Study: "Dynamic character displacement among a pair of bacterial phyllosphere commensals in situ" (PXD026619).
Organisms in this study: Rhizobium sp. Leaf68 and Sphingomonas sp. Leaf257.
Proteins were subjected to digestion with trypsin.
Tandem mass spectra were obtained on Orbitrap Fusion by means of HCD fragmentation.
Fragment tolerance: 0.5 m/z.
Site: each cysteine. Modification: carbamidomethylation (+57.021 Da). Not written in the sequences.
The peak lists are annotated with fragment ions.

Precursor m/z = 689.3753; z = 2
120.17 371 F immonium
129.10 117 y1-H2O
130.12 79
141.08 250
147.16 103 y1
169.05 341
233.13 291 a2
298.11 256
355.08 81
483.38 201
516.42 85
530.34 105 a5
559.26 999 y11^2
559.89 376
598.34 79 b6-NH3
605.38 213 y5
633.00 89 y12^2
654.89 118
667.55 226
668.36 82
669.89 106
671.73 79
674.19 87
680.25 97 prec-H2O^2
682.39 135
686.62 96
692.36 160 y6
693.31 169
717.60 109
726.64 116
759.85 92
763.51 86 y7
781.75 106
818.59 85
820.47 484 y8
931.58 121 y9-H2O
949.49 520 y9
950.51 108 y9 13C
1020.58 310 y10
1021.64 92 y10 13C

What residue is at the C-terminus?
K = lysine.

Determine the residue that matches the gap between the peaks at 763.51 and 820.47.
A gap of 56.96 fits glycine (G), residue mass 57.02.

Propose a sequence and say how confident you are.
LFPAEGASPTFLK
Estimated confidence: 99%

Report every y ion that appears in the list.
y1, y5, y6, y7, y8, y9, y10, y11 and y12.

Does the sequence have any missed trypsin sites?
None present.

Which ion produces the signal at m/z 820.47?
Ion y8 is the peak at m/z 820.47: the last 8 residues (GASPTFLK), charge 1+.